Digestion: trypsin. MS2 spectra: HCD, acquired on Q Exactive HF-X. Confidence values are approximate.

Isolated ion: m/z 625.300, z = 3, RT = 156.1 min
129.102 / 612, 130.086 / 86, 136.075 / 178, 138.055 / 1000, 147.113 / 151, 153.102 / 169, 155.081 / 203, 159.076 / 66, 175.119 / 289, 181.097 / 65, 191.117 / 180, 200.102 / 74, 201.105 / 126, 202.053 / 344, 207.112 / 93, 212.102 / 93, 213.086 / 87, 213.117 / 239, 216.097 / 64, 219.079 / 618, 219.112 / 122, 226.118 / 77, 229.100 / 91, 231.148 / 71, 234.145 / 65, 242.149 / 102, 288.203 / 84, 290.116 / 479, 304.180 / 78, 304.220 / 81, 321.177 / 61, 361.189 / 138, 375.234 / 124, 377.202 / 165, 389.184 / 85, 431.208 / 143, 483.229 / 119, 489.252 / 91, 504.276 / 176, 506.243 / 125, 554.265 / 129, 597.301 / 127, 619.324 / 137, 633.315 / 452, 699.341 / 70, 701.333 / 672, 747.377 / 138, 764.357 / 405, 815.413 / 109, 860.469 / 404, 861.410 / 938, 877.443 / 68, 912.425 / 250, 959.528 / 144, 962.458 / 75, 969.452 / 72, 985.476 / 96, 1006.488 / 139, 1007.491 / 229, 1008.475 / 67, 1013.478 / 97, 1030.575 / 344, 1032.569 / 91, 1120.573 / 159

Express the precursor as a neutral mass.
1872.878 Da, found by subtracting 1.00728 from the m/z and multiplying the difference by 3.

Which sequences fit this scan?
FANRPDPNTPMEETVR, probability 99%

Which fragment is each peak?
{"y1": 175.119, "a2": 191.117, "b2-H2O": 201.105, "b2": 219.112, "y3": 375.234, "y7++": 431.208, "int(NRPD)": 483.229, "b4": 489.252, "y4": 504.276, "y5": 633.315, "b6": 701.333, "y6": 764.357, "y7": 861.410, "b8": 912.425, "y8": 962.458, "a9": 985.476, "b9": 1013.478}

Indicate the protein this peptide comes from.
Voltage-gated potassium channel subunit beta-2 (Kcnab2, P62482, Mus musculus), residues 156 to 171; number of other genes with the same peptide: 1.